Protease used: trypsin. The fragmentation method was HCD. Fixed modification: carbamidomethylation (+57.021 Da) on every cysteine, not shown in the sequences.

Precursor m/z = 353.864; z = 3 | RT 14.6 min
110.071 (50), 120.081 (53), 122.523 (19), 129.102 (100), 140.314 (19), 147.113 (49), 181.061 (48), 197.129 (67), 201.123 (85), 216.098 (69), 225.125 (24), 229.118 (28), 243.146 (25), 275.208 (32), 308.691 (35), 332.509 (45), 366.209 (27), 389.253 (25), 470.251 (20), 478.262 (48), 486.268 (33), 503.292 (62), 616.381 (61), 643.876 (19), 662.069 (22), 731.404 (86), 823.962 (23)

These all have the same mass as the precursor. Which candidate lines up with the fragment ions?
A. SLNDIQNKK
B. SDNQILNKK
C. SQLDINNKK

Answer: C
Number of matched b and y ions: 4 for A, 3 for B and 9 for C.

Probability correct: 99%
Assignments: 129.10 -> y1-H2O; 147.11 -> y1; 201.12 -> internal LD-CO; 216.10 -> b2; 229.12 -> internal LD; 243.15 -> internal NK; 275.21 -> y2; 308.69 -> y5(2+); 366.21 -> y6(2+); 389.25 -> y3; 478.26 -> y8-NH3(2+); 486.27 -> y4-NH3; 503.29 -> y4; 616.38 -> y5; 731.40 -> y6